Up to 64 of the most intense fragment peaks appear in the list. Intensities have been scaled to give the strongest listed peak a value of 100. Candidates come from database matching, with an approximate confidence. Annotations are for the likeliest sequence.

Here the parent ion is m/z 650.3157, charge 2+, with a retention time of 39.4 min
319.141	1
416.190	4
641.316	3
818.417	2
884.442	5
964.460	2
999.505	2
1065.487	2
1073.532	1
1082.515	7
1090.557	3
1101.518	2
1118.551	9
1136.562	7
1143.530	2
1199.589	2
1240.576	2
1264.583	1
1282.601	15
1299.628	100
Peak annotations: 319.14 y(2) +HY, 884.44 y(6), 1143.53 y(9) +SGD, 416.19 b(4), 1118.55 b(9), 964.46 b(8)-NH3, 1101.52 b(9)-NH3, 1090.56 a(9), 641.32 parent-H2O++, 1299.63 parent
Suggested sequence: RSGDFVRYHY (prob. 99%)
Mods: none
Elemental formula: C59H82N18O16
Calculated monoisotopic mass: 1298.6156 Da
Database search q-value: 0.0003
From protein: Peptidyl-prolyl cis-trans isomerase FKBP9 (FKBP9, O95302)
Location: 52-61
Protein's organism: Homo sapiens

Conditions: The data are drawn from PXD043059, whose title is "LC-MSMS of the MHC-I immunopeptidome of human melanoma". Organism of origin: Homo sapiens. Recorded for this sample: extract: MHC class I immunoprecipitated peptides. These peptides were analyzed without prior protease digestion. Source instrument: orbitrap.